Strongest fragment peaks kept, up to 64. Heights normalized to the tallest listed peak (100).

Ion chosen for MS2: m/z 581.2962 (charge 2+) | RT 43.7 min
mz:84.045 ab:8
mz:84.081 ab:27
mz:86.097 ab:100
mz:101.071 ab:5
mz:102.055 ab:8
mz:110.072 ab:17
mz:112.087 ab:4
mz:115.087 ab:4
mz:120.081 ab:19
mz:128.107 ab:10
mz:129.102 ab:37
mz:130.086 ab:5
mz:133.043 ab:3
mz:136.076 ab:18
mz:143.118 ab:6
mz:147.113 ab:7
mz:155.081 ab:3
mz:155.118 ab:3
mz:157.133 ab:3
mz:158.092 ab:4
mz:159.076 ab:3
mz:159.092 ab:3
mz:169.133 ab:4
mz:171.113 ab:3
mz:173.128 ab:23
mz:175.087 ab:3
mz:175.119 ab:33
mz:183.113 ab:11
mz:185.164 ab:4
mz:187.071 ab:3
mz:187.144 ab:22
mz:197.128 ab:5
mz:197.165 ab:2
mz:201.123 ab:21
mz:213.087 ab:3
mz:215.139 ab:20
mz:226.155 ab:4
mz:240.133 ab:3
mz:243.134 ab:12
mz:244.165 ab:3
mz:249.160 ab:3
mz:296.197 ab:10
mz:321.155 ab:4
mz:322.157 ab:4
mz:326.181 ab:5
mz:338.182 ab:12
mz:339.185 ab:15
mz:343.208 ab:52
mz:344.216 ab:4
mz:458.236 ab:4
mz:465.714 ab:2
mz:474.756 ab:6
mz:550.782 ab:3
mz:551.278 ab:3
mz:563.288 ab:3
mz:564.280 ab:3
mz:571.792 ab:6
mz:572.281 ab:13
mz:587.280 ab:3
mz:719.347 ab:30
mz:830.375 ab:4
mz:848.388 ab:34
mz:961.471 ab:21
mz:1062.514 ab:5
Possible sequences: {"VTIEFNDPAR": 0.99}
Modified residues: none
Formula: C51H80N14O17
Error: -4.1 ppm
Observed mass: 1160.578 Da
Residues whose order the peaks leave open: P8-A9
Identified fragments:
y(1) 175.119
y(3) 343.208
y(4) 458.236
y(5) 572.281
y(6) 719.347
y(7) 848.388
y(8) 961.471
y(9) 1062.514
b(2) 201.123
y(1)-17 158.092
y(3)-17 326.181
y(7)-18 830.375
b(2)-18 183.113
b(3)-18 296.197
a(2) 173.128
internal TI-28 187.144
internal TI-18 197.128
internal DP 213.087
internal TI 215.139
internal IE 243.134
imm. E-18 84.045
imm. L/I 86.097
imm. E 102.055
imm. R-17 112.087
imm. F 120.081

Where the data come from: The sample under study is from Moorella thermoacetica ATCC 39073. Sample details: strain: ATCC 39073; material: spores; treatment: sporulation at 55 °C; medium: meat liver agar; extract: total spore protein extract. Cleavage enzyme: trypsin. MS instrument: Exactive Plus | fragmentation: HCD.